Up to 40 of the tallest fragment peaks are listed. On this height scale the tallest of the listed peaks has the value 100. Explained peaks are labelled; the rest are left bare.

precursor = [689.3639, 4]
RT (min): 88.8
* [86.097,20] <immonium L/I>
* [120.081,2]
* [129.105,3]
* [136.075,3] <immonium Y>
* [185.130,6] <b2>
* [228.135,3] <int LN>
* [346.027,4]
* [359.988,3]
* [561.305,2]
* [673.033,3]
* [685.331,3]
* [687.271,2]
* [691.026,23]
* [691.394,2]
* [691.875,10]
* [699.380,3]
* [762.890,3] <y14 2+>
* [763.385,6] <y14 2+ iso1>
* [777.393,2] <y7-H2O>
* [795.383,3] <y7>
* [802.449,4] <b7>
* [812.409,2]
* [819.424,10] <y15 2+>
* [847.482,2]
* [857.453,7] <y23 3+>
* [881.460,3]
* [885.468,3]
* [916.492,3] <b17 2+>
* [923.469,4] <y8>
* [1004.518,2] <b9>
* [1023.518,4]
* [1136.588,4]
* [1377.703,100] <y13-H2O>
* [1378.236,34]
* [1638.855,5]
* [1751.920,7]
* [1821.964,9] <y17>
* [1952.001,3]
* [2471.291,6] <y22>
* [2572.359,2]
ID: IAVLNYQMALLESDAAKKYAVDAEK [probable]
Modifications: none
Molecular formula: C123H200N30O39S
Precursor error: -1.6 ppm
Backbone bonds with an ion: 9 of 24
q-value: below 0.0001
Precursor neutral mass: 2753.426 Da
Order not fixed by the main ion series: I1-A2, L4-Q7, E12-K17, Y19-K25

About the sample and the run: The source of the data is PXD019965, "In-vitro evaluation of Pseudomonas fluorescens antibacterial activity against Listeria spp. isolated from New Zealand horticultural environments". Taxon: Pseudomonas fluorescens. Sample details: material: cells; medium: BHI broth; time: 24 h growth; extract: whole-cell lysate, tryptic digest. Enzyme: trypsin. Instrument = TripleTOF 6600.